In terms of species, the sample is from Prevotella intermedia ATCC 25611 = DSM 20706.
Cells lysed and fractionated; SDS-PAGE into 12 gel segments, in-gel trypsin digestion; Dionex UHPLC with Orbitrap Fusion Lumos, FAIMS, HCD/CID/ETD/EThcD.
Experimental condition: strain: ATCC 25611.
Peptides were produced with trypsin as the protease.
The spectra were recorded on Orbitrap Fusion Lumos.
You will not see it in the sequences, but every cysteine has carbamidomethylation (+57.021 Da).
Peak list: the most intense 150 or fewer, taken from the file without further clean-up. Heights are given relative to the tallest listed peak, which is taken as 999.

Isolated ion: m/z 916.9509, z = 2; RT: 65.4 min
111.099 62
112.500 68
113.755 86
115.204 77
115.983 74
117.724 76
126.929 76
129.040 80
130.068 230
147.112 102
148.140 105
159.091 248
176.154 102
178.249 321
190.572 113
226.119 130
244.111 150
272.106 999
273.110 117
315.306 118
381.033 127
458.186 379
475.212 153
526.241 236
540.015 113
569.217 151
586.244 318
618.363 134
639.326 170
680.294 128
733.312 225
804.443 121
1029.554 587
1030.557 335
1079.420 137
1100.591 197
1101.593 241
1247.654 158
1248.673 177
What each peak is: y1 +K = 147.11, y5 = 618.36, y6 +W = 804.44, y8 +PQ = 1029.55, y9 +A = 1100.59, y10 +F = 1247.65, b2 +[+26.0157]-MN = 272.11, b3 +W = 458.19, b4 +Q = 586.24, b5 +F = 733.31, b4-17 = 569.22, a1 = 130.07, a2 = 244.11, int(PQ) = 226.12, int(PQWN) = 526.24, int(PQWNL) = 639.33, Imm-W = 159.09, b2 isotope = 273.11, y8 isotope = 1030.56, y9 isotope = 1101.59
Candidate: [+26.0157]-MNWQFAPQWNLMLK (confidence 0.90)
Precursor error: -1.6 ppm
Explained intensity: 70%
Bond coverage: 8 of 13
Order taken from the database: M1-N2, P7-Q8, N10-L13